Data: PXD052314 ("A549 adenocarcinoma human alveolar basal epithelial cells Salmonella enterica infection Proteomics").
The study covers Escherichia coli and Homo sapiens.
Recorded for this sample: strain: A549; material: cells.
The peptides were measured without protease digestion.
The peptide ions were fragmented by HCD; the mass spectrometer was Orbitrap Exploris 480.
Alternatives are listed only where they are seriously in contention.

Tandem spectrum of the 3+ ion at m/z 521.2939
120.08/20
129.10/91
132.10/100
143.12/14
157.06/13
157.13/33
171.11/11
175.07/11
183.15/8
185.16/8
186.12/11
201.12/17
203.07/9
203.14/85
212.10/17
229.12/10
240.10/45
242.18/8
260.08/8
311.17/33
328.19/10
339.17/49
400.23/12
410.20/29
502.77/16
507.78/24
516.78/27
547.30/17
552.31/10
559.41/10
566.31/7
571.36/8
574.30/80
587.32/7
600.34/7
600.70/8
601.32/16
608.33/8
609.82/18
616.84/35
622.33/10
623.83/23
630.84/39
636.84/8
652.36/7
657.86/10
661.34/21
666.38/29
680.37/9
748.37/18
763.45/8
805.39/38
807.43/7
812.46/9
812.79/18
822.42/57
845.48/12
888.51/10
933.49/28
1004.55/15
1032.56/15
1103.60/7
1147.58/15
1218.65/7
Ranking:
  TRAAFNSGKVDIVAI, high
PTMs: none | Theoretical neutral mass: 1560.8624 Da | Precursor error: -1.6 ppm | Explained intensity: 46% | Cleavages seen: 11 of 14 | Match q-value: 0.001 | Protein match: Glyceraldehyde-3-phosphate dehydrogenase (GAPDH, P04406) | Residues: 19-33 | Organism: Homo sapiens | Precursor neutral mass: 1560.860 Da | Stretches of unproven order: T1-A4
Marked peaks:
ion	m/z
F immonium	120.08
y1	132.10
internal VA-CO	143.12
internal VA	171.11
internal GK	186.12
internal DI-CO	201.12
y2	203.14
internal DI	229.12
internal VDI	328.19
b4	400.23
b10-H2O++	507.78
b10++	516.78
b5	547.30
b11++	574.30
b12-NH3++	622.33
b12++	630.84
b6	661.34
b13++	680.37
b7	748.37
b8	805.39
b9	933.49
b10	1032.56
b11	1147.58